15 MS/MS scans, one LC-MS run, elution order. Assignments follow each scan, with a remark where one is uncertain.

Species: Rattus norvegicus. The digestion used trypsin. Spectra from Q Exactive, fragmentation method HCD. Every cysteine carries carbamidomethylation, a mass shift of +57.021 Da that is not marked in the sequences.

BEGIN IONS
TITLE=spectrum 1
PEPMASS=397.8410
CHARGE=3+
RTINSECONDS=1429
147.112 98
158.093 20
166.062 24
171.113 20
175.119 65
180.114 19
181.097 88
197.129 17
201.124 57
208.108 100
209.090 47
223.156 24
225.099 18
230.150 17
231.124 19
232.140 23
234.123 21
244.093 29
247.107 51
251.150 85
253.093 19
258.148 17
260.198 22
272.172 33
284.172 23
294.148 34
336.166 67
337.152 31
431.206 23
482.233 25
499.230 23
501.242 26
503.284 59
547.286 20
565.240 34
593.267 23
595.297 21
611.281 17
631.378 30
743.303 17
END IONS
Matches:
1) QPQYEDHM[+15.9949]K - 0.90
Share of listed intensity explained: 36%
Cleavages seen: 3 of 8
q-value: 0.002
Observed mass: 1190.501 Da
Matched peaks: 147.112 [y1+]; 294.148 [y2+]; 431.206 [y3+]; 230.150 [y2-CH4SO+]; 482.233 [y4-CH4SO+]; 611.281 [y5-CH4SO+]; 208.108 [b2-H2O+]; 209.090 [b2-NH3+]; 336.166 [b3-H2O+]; 337.152 [b3-NH3+]; 499.230 [b4-H2O+]; 743.303 [b6-H2O+]

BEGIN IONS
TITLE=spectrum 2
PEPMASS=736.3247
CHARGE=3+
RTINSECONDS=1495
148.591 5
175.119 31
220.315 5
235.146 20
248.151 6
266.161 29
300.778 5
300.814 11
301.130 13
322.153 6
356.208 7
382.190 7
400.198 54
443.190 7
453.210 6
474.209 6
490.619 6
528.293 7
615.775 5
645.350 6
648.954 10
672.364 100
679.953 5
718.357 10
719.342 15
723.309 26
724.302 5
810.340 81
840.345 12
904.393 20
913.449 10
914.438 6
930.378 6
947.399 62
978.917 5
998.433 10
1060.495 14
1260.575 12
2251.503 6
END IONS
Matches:
1) VYHKEENSCIHSSCTAER - 0.90
Share of listed intensity explained: 61%
Cleavages seen: 7 of 17
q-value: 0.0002
Protein match: C3 and PZP-like, alpha-2-macroglobulin domain containing 8 (Mug6, A0A8I6AG69)
Protein positions: 414-431
Species: Rattus norvegicus
Observed mass: 2205.952 Da
Matched peaks: 175.119 [y1+]; 723.309 [y6+]; 810.340 [y7+]; 947.399 [y8+]; 474.209 [y8++]; 1060.495 [y9+]; 840.345 [y14++]; 904.393 [y15++]; 400.198 [b3+]; 528.293 [b4+]; 1260.575 [b10+]; 930.378 [y8-NH3+]; 382.190 [b3-H2O+]; 235.146 [a2+]; 266.161 [HK internal]; 301.130 [YH internal]

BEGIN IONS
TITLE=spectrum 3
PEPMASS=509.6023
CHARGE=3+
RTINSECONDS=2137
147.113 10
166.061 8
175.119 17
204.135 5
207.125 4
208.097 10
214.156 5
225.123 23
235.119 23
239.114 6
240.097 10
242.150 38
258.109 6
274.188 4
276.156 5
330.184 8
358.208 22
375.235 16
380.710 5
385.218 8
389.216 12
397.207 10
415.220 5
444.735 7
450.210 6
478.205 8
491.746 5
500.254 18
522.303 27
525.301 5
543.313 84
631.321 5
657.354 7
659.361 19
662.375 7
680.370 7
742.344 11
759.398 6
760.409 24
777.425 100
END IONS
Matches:
1) RLDQNDKADIPGGK - 0.90
Share of listed intensity explained: 10%
Cleavages seen: 6 of 13
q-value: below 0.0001
Protein match: Serpin family F member 2 (Serpinf2, A0A8I6AQI7)
Protein positions: 525-538
Species: Rattus norvegicus
Observed mass: 1525.785 Da
Matched peaks: 147.113 [y1+]; 204.135 [y2+]; 358.208 [y4+]; 657.354 [y7+]; 385.218 [b3+]; 742.344 [b6+]

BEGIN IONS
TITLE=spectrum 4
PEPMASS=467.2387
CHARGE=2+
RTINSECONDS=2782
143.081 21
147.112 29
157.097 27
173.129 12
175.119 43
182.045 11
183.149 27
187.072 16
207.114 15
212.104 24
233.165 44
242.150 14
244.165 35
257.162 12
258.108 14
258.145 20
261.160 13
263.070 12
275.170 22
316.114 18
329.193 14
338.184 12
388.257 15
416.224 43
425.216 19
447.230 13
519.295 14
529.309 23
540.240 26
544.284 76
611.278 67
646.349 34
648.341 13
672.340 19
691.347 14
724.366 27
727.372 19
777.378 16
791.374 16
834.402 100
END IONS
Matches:
1) VGEEMLQK - 0.99
Share of listed intensity explained: 28%
Cleavages seen: 7 of 7
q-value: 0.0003
Protein match: Protein transport protein Sec16B (Sec16b, Q75N33)
Protein positions: 821-828
Species: Rattus norvegicus
Observed mass: 932.463 Da
Matched peaks: 147.112 [y1+]; 275.170 [y2+]; 388.257 [y3+]; 519.295 [y4+]; 648.341 [y5+]; 777.378 [y6+]; 834.402 [y7+]; 157.097 [b2+]; 257.162 [y2-H2O+]; 258.145 [a3+]; 316.114 [GEE internal]
Likely also present: AADM[+15.9949]LSGPR, charge 2, m/z 467.23; its peaks: 143.081 [b2+]; 175.119 [y1+]; 258.108 [b3+]; 329.193 [y3+]; 416.224 [y4+]; 529.309 [y5+]; 791.374 [y7+]

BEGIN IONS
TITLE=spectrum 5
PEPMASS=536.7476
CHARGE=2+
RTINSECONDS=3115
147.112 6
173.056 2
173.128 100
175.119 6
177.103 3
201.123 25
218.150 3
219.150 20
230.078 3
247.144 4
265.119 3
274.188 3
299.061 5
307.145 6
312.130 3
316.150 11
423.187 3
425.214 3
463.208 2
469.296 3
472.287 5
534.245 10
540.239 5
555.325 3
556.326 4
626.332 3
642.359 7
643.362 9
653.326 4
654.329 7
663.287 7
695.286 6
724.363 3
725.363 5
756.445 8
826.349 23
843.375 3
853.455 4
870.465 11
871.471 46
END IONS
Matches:
1) FVYEACGAR - 0.99
Share of listed intensity explained: 19%
Cleavages seen: 5 of 8
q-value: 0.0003
Observed mass: 1071.481 Da
Matched peaks: 175.119 [y1+]; 463.208 [y4+]; 534.245 [y5+]; 663.287 [y6+]; 826.349 [y7+]; 247.144 [b2+]; 219.150 [a2+]
Likely also present: TVDLSSHLAK, charge 2, m/z 535.80; its peaks: 147.112 [y1+]; 201.123 [b2+]; 218.150 [y2+]; 316.150 [b3+]; 555.325 [y5+]; 642.359 [y6+]; 870.465 [y8+]

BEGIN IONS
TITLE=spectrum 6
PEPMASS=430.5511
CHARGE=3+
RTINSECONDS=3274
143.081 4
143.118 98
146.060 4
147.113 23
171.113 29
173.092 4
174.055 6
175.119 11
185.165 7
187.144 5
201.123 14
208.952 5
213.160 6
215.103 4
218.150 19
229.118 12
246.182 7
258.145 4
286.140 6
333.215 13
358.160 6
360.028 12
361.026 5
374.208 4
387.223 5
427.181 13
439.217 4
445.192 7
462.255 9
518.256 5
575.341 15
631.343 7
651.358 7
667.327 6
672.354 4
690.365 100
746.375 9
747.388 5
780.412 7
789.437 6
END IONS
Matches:
1) AAETHLIDYEK - 0.90
Share of listed intensity explained: 9%
Cleavages seen: 5 of 10
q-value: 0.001
Protein match: Ectonucleoside triphosphate diphosphohydrolase 5 (Entpd5, Q6P6S9)
Protein positions: 335-345
Species: Rattus norvegicus
Observed mass: 1288.631 Da
Matched peaks: 147.113 [y1+]; 439.217 [y3+]; 667.327 [y5+]; 780.412 [y6+]; 143.081 [b2+]; 258.145 [y2-H2O+]
Likely also present: AVDLESVK, charge 2, m/z 430.74; its peaks: 171.113 [b2+]; 246.182 [y2+]; 286.140 [b3+]; 333.215 [y3+]; 462.255 [y4+]; 575.341 [y5+]; 690.365 [y6+]; 789.437 [y7+]

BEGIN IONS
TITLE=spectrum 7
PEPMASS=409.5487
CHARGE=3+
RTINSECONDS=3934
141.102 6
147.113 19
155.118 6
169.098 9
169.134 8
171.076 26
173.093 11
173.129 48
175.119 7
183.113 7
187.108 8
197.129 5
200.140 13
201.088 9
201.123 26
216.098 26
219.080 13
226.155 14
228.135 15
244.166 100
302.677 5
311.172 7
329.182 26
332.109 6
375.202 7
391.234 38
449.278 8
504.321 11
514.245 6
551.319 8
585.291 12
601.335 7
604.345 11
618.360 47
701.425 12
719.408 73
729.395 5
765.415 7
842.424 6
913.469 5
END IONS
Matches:
1) AEIAGSIAAHMR - 0.90
Share of listed intensity explained: 7%
Cleavages seen: 5 of 11
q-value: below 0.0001
Protein match: Similar to SCO cytochrome oxidase deficient homolog 1 (Yeast) (Predicted) (Sco1, A6HFH6)
Protein positions: 267-278
Species: Rattus norvegicus
Observed mass: 1225.624 Da
Matched peaks: 175.119 [y1+]; 585.291 [y5+]; 842.424 [y8+]; 913.469 [y9+]; 201.088 [b2+]; 173.093 [a2+]

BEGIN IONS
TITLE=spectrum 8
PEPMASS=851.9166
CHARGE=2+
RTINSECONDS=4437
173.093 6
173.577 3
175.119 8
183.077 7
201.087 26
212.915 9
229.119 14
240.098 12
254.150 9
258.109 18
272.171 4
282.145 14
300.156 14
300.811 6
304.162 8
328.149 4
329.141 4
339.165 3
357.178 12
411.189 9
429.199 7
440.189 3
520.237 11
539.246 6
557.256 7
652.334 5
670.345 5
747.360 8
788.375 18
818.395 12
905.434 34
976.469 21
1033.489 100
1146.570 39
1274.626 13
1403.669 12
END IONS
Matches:
1) EAVEQLGASANLSEER - 0.99
Share of listed intensity explained: 88%
Cleavages seen: 12 of 15
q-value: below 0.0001
Protein match: COMM domain-containing protein 5 (Commd5, Q9ERR2)
Protein positions: 66-81
Species: Rattus norvegicus
Observed mass: 1701.819 Da
Matched peaks: 175.119 [y1+]; 304.162 [y2+]; 520.237 [y4+]; 747.360 [y6+]; 818.395 [y7+]; 905.434 [y8+]; 976.469 [y9+]; 1033.489 [y10+]; 1146.570 [y11+]; 1274.626 [y12+]; 1403.669 [y13+]; 201.087 [b2+]; 300.156 [b3+]; 429.199 [b4+]; 557.256 [b5+]; 670.345 [b6+]; 183.077 [b2-H2O+]; 282.145 [b3-H2O+]; 411.189 [b4-H2O+]; 539.246 [b5-H2O+]; 652.334 [b6-H2O+]; 173.093 [a2+]; 229.119 [VE internal]; 240.098 [EQ-H2O internal]; 258.109 [EQ internal]; 339.165 [VEQ-H2O internal]; 357.178 [VEQ internal]

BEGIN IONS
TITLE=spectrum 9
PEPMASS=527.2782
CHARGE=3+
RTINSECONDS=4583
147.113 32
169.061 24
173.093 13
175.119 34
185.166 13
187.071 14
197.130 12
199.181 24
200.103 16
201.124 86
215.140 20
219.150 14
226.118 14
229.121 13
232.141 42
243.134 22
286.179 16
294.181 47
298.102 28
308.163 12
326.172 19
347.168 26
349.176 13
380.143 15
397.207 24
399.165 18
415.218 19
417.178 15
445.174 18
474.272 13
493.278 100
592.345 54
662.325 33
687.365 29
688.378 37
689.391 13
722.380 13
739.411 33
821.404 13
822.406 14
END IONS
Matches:
1) QDHAQQLATIVEAR - 0.90
Share of listed intensity explained: 12%
Cleavages seen: 4 of 13
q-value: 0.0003
Protein match: Nuclear mitotic apparatus protein 1 (Numa1, F1LW91)
Protein positions: 573-586
Species: Rattus norvegicus
Observed mass: 1578.813 Da
Matched peaks: 175.119 [y1+]; 474.272 [y4+]; 294.181 [y5++]; 821.404 [b7+]; 229.121 [y4-NH3++]

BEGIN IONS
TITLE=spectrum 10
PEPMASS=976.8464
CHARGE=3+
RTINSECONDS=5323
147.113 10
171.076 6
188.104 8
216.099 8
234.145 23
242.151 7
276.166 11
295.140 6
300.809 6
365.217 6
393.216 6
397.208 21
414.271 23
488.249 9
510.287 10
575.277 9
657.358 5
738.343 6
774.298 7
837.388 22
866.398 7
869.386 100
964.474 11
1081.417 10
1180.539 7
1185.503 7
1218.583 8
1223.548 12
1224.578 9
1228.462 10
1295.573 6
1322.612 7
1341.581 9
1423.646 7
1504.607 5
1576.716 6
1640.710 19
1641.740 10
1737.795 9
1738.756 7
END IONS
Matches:
1) LQNTGVHVTHHHIEDGFHGALTLPGLK - 0.60
Observed mass: 2927.517 Da
Matched peaks: 147.113 [y1+]; 414.271 [y4+]; 242.151 [b2+]
Likely also present: NTPPTM[+15.9949]DTDGSYFLYSK, charge 2, m/z 976.93; its peaks: 216.099 [b2+]; 234.145 [y2+]; 397.208 [y3+]; 657.358 [y5+]; 964.474 [y8+]; 1295.573 [y11+]; 1640.710 [y14+]

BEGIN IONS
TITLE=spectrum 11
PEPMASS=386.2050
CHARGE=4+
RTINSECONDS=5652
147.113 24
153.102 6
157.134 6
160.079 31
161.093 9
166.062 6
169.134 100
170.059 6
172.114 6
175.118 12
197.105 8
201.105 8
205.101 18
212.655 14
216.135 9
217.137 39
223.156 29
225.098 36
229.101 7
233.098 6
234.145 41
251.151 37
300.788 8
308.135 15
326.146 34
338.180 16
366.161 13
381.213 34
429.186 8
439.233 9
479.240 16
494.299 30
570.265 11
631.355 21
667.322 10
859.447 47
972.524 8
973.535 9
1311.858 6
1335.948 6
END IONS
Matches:
1) LMTSHLPMHLFSK - 0.99
Share of listed intensity explained: 50%
Cleavages seen: 7 of 12
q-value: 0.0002
Observed mass: 1540.791 Da
Matched peaks: 147.113 [y1+]; 234.145 [y2+]; 381.213 [y3+]; 494.299 [y4+]; 631.355 [y5+]; 859.447 [y7+]; 972.524 [y8+]; 570.265 [b5+]; 216.135 [y2-H2O+]; 217.137 [a2+]; 308.135 [TSH-H2O internal]; 326.146 [TSH internal]; 338.180 [SHL internal]; 366.161 [PMH internal]; 439.233 [TSHL internal]; 479.240 [HLPM internal]; 973.535 [y8+ M+1]

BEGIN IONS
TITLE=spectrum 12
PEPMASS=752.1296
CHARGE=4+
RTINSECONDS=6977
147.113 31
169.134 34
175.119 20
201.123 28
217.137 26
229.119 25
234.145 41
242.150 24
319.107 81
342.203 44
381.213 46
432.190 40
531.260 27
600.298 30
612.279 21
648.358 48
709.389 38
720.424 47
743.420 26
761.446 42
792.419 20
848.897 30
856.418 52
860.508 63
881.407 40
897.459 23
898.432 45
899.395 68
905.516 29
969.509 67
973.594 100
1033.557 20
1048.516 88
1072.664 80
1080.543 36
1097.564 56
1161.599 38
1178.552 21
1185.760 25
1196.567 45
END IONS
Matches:
1) LM[+15.9949]DHVGTEPSIKEDQVIQLM[+15.9949]NTIFSK - 0.90
Share of listed intensity explained: 38%
Cleavages seen: 12 of 25
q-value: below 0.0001
Protein match: Dolichyl-diphosphooligosaccharide--protein glycosyltransferase subunit 2 (Rpn2, P25235)
Protein positions: 218-243
Species: Rattus norvegicus
Observed mass: 3004.489 Da
Matched peaks: 147.113 [y1+]; 234.145 [y2+]; 381.213 [y3+]; 709.389 [y6+]; 856.418 [y7+]; 969.509 [y8+]; 1097.564 [y9+]; 612.279 [b5+]; 899.395 [b8+]; 1196.567 [b11+]; 848.897 [b15++]; 898.432 [b16++]; 905.516 [y8-CH4SO+]; 1080.543 [y9-NH3+]; 1178.552 [b11-H2O+]

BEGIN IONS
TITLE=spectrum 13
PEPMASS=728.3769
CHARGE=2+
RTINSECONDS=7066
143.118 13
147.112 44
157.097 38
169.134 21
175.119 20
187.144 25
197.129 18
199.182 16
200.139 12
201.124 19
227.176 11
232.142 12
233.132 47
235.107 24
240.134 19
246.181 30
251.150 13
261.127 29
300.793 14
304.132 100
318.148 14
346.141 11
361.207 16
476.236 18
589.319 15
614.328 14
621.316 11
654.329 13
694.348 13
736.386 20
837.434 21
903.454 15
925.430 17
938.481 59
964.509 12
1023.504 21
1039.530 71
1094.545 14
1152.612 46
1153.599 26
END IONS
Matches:
1) GVM[+15.9949]LTTTFLDDVK - 0.99
Share of listed intensity explained: 59%
Cleavages seen: 11 of 12
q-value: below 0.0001
Protein match: Complement component C9 (C9, Q62930)
Protein positions: 314-326
Species: Rattus norvegicus
Observed mass: 1454.739 Da
Matched peaks: 147.112 [y1+]; 246.181 [y2+]; 361.207 [y3+]; 476.236 [y4+]; 589.319 [y5+]; 736.386 [y6+]; 837.434 [y7+]; 938.481 [y8+]; 1039.530 [y9+]; 1152.612 [y10+]; 157.097 [b2+]; 304.132 [b3+]; 240.134 [b3-CH4SO+]; 233.132 [M[+15.9949]L-CO internal]; 261.127 [M[+15.9949]L internal]

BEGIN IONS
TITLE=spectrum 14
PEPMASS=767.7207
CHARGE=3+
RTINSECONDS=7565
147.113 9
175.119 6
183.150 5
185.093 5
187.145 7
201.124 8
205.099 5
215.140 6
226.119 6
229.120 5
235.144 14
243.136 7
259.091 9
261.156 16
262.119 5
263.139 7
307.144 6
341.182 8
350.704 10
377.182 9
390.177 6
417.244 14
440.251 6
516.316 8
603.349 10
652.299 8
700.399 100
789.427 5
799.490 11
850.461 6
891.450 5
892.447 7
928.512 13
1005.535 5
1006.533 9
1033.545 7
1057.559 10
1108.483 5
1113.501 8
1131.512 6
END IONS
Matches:
1) YVNFQFTSGSLEEVPSVGVNK - 0.99
Share of listed intensity explained: 75%
Cleavages seen: 11 of 20
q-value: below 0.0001
Protein match: Biliverdin reductase A (Blvra, P46844)
Protein positions: 227-247
Species: Rattus norvegicus
Observed mass: 2300.140 Da
Matched peaks: 147.113 [y1+]; 261.156 [y2+]; 417.244 [y4+]; 516.316 [y5+]; 603.349 [y6+]; 700.399 [y7+]; 350.704 [y7++]; 928.512 [y9+]; 1057.559 [y10+]; 263.139 [b2+]; 377.182 [b3+]; 1131.512 [b10+]; 1113.501 [b10-H2O+]; 235.144 [a2+]; 185.093 [PS internal]; 201.124 [SL internal]; 215.140 [LE-CO internal]; 229.120 [EV internal]; 243.136 [LE internal]; 259.091 [EE internal]; 262.119 [NF internal]; 341.182 [PSVG internal]; 390.177 [NFQ internal]; 440.251 [PSVGV internal]

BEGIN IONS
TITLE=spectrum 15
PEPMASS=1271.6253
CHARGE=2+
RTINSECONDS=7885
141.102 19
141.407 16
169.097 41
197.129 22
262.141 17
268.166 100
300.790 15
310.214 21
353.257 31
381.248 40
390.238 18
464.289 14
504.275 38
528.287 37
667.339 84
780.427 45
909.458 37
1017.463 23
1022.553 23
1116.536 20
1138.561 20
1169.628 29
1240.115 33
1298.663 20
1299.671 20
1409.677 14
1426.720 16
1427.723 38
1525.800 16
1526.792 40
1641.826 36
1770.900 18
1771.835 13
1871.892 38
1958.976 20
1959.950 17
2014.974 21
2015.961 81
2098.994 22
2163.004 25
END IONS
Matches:
1) APVIM[+15.9949]GSTEDVQEFLEIYNKDK - 0.99
Share of listed intensity explained: 64%
Cleavages seen: 15 of 21
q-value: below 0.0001
Protein match: Fructose-1,6-bisphosphatase 1 (Fbp1, P19112)
Protein positions: 315-336
Species: Rattus norvegicus
Observed mass: 2541.236 Da
Matched peaks: 262.141 [y2+]; 390.238 [y3+]; 504.275 [y4+]; 667.339 [y5+]; 780.427 [y6+]; 909.458 [y7+]; 1022.553 [y8+]; 1169.628 [y9+]; 1298.663 [y10+]; 1426.720 [y11+]; 1525.800 [y12+]; 2014.974 [y17+]; 169.097 [b2+]; 268.166 [b3+]; 381.248 [b4+]; 528.287 [b5+]; 1017.463 [b10+]; 1116.536 [b11+]; 1409.677 [y11-NH3+]; 464.289 [b5-CH4SO+]; 141.102 [a2+]; 353.257 [a4+]; 197.129 [PV internal]; 310.214 [PVI internal]; 1299.671 [y10+ M+1]